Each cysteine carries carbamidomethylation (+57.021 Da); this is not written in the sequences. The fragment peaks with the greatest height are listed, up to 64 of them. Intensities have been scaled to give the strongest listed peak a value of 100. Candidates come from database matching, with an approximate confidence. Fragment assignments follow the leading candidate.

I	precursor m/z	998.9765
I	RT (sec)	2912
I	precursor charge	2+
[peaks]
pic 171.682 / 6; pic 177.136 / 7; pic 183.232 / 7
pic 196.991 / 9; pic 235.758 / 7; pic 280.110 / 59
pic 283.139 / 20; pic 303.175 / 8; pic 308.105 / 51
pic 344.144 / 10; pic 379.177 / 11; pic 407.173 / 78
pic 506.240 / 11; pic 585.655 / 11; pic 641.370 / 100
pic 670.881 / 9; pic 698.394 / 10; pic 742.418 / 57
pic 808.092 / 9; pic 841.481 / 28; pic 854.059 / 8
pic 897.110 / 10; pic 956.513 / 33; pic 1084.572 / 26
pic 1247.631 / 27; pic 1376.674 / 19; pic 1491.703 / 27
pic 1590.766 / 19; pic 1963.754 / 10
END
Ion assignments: 303.175 y2 | 641.370 y5 | 742.418 y6 | 841.481 y7 | 956.513 y8 | 1084.572 y9 | 1247.631 y10 | 1376.674 y11 | 1491.703 y12 | 1590.766 y13 | 308.105 b2 | 407.173 b3 | 506.240 b4 | 280.110 a2 | 379.177 a3 | 344.144 internal VDE
Ranking:
#1 CFVVDEYQDVTPLQQR: near certain, 99%
PTMs: only the fixed ones
Chemical formula: C87H133N23O29S
Calculated monoisotopic mass: 1995.9360 Da
Error: +1.2 ppm
Matched intensity: 82%
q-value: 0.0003
Order not fixed by the main ion series: C1-F2, P12-Q14, Q15-R16

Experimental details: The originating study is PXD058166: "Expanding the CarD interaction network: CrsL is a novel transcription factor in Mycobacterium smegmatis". The sample was prepared from Mycolicibacterium smegmatis. The sample: material: cells; genotype: ApeB-FLAG; treatment: anhydrotetracycline induction; dose: 10 ng/mL anhydrotetracycline; time: exponential phase (6 h); medium: Middlebrook 7H9 with 0.2% glycerol and 0.05% Tween 80; extract: anti-FLAG immunoprecipitation eluate. The peptides come from proteins digested with trypsin. The spectra come from Orbitrap Fusion Lumos, and fragmentation was by HCD.